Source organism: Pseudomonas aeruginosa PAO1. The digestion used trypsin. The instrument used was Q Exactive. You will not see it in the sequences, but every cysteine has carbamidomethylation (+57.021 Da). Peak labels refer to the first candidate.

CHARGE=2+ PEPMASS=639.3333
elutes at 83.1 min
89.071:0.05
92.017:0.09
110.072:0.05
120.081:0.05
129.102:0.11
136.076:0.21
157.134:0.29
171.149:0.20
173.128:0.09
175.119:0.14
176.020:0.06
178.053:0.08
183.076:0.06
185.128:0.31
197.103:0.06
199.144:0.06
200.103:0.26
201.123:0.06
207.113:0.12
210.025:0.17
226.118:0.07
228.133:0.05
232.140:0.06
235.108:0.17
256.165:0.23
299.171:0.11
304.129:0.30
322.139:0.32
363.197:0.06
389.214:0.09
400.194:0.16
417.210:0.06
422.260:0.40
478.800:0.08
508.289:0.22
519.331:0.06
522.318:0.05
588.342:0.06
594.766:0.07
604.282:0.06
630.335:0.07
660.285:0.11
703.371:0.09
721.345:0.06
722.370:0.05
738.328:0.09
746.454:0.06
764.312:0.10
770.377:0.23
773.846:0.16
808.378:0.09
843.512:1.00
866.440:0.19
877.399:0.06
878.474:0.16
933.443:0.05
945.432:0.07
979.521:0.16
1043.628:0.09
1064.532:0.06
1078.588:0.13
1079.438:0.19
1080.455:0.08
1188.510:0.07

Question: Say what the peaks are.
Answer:
136.08,immonium Y
175.12,y_1
197.10,b_2-NH3
232.14,y_2
400.19,b_4
508.29,y_4
630.34,precursor-H2O++
770.38,b_8
878.47,y_8
933.44,b_9
1064.53,y_10

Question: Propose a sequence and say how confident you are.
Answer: GRADGVVDYLGR (very high)

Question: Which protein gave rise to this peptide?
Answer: Probable non-ribosomal peptide synthetase (PA2402, Q9I179), residues 4925 to 4936; number of other genes with the same peptide: 1.

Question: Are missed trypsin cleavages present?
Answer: 1 skipped, after R2.

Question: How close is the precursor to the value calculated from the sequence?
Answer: Using the theoretical m/z of 639.3335, one obtains an error of -0.3 ppm.

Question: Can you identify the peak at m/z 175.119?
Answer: m/z 175.119 represents y_1, namely the last residue (R), charge 1+.